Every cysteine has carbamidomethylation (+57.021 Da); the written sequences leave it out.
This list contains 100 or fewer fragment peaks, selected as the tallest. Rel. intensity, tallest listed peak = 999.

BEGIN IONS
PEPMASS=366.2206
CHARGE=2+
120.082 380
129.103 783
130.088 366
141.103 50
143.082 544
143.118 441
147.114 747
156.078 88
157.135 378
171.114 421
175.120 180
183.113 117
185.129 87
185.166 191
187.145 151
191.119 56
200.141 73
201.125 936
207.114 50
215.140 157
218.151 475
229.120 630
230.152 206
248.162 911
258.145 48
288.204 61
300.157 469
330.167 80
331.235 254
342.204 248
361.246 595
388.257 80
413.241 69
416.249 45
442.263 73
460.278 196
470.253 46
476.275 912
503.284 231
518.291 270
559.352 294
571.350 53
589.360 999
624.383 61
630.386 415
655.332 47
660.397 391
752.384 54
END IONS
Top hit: AAIDLTK
Certainty: 0.99
Modified residues: none; Chemical formula: C32H58N8O11; Mass error: +5.7 ppm; Backbone bonds with an ion: 6 of 6; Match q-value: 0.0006; Stretches of unproven order: none
Fragment assignments: {"y1-H2O": 129.10, "y1-NH3": 130.09, "b2": 143.08, "y1": 147.11, "y2-H2O": 230.15, "y2": 248.16, "int(AID)": 300.16, "int(DLT)": 330.17, "int(IDL)": 342.20, "y3": 361.25, "int(AIDL)": 413.24, "y4": 476.28, "y5-H2O": 571.35, "y5": 589.36, "y6": 660.40}

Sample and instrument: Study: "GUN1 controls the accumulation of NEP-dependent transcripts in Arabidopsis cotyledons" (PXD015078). In terms of species, the sample is from Arabidopsis thaliana. The sample: strain: Col-0; genotype: wild type; material: seedlings (cotyledons); treatment: lincomycin; time: 6 days after sowing; extract: soluble protein fraction. Protein cleavage by trypsin. Run on Q Exactive.